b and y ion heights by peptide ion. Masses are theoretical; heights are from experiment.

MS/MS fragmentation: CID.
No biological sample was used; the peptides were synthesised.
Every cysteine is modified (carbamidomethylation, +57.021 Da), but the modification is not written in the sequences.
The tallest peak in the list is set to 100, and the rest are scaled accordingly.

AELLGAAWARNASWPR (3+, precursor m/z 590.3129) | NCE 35
(671.842 100) y12^2
(784.926 91) y14^2
(728.384 55) y13^2
(572.294 15) y9^2
(314.171 14) b3
(607.812 12) y10^2
(427.255 11) b4
(643.331 10) y11^2
(201.087 8) b2
(612.828 8) b12^2
(520.288 7) b10^2
(545.283 6) y4
(730.363 6) y6
(479.254 5) y8^2
(555.314 4) b6
(443.736 3) y7^2
(458.251 3) y3
(577.309 3) b11^2
(626.351 3) b7
(656.344 3) b13^2
(484.277 2) b5
(812.430 2) b8
(616.320 1) y5
(849.447 1) y15^2

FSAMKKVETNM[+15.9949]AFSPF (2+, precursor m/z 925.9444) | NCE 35
(794.879 100) b14^2
(792.444 36) b7
(1588.750 32) b14
(1501.718 30) b13
(751.363 28) b13^2
(843.405 23) b15^2
(693.375 21) b6
(350.171 15) y3
(677.828 15) b12^2
(1286.609 15) y11
(1354.649 15) b12
(852.410 13) y15^2
(1283.612 13) b11
(808.894 11) y14^2
(829.355 11) y7
(1022.534 11) b9
(1136.577 11) b10
(773.376 9) y13^2
(263.139 8) y2
(1059.445 8) y9
(437.185 6) b4
(565.280 6) b5
(715.312 6) y6
(1158.514 6) y10
(1414.703 6) y12
(306.145 4) b3
(568.277 4) y5
(642.310 4) b11^2
(707.855 4) y12^2
(568.792 2) b10^2

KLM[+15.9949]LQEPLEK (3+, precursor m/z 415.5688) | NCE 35
(486.292 100) y4
(315.686 68) b5^2
(380.207 68) b6^2
(615.335 57) y5
(243.650 48) y4^2
(389.222 38) b3
(502.306 31) b4
(372.200 17) y6^2
(630.364 17) b5
(759.407 13) b6
(242.186 9) b2
(428.742 8) y7^2
(147.113 4) y1
(276.155 4) y2
(549.797 4) b9^2
(743.393 4) y6
(308.171 3) y5^2
(485.276 3) b8^2
(251.657 1) b4^2
(558.802 1) y9^2

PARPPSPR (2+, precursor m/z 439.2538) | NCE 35
(553.309 100) y5
(325.198 56) b3
(422.251 22) b4
(606.336 12) b6
(175.119 10) y1
(272.172 7) y2
(390.727 6) y7^2
(703.389 6) b7
(211.629 5) b4^2
(355.209 5) y6^2
(359.204 5) y3
(169.097 4) b2
(352.198 4) b7^2
(456.257 4) y4
(277.158 3) y5^2
(709.410 2) y6

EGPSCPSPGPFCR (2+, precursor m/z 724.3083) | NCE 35
(917.430 100) y8
(733.345 56) y6
(631.276 23) y11^2
(715.272 17) b7
(531.187 10) b5
(335.150 8) y2
(539.234 7) y9^2
(579.271 7) y4
(1077.460 6) y9
(820.377 5) y7
(636.292 4) y5
(659.787 3) y12^2
(371.156 1) b4
(869.346 1) b9

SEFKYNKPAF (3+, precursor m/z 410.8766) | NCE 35
(507.774 100) y8^2
(217.082 10) b2
(572.295 3) y9^2
(166.086 2) y1
(739.377 2) y6
(434.240 1) y7^2
(533.272 1) b9^2

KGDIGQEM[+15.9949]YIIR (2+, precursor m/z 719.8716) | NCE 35
(711.386 100) y5
(1025.508 100) y8
(1138.593 57) y9
(1310.641 43) y11
(301.151 29) b3
(840.428 29) y6
(414.235 14) b4
(564.350 14) y4
(968.487 14) y7
(1264.624 14) b11

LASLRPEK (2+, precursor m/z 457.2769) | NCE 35
(729.425 100) y6
(365.216 58) y6^2
(400.735 45) y7^2
(185.128 21) b2
(767.441 20) b7
(800.462 19) y7
(541.346 18) b5
(373.208 14) y3
(529.309 14) y4
(642.393 14) y5
(147.113 5) y1
(272.160 5) b3
(384.224 4) b7^2

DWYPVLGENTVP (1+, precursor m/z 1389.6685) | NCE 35
(1274.605 100) b11
(925.499 5) y9
(1175.537 5) b10
(960.446 2) b8
(1074.489 2) b9
(1088.562 2) y10
(774.382 1) b6